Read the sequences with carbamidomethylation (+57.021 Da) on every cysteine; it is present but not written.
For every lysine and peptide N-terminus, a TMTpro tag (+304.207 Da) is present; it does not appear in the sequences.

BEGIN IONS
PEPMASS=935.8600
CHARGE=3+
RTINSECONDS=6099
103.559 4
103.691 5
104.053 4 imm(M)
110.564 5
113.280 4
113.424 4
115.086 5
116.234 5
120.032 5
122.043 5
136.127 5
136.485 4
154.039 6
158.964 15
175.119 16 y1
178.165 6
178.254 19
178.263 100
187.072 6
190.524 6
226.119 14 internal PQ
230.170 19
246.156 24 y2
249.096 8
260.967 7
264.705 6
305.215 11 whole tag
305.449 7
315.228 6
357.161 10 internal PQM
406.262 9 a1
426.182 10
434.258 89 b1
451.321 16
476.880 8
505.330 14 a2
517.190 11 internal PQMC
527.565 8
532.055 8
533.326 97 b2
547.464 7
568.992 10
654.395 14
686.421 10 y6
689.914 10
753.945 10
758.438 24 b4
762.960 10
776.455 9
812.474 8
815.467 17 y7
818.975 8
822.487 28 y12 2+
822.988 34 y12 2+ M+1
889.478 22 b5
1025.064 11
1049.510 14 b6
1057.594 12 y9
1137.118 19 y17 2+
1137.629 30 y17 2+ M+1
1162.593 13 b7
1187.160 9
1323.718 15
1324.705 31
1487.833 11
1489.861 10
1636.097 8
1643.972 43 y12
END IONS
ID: EVPQMCIPGKIEEVVLEAR, 99%
Elemental formula: C111[13C]14H211N27[15N]4O36S2 | Error: +5.6 ppm | Matched intensity: 54% | Bond coverage: 11 of 18 | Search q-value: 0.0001 | Species: Mus musculus | Measured neutral mass: 2804.558 Da | Stretches of unproven order: P3-Q4, P8-K10, I11-E12, V14-E17

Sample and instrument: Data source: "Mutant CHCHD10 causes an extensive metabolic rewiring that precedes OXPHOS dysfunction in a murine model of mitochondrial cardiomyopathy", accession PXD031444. Sample organism: Mus musculus. Conditions of this sample: material: heart. The protease here was trypsin. MS instrument: Orbitrap Fusion Lumos | fragmentation: HCD.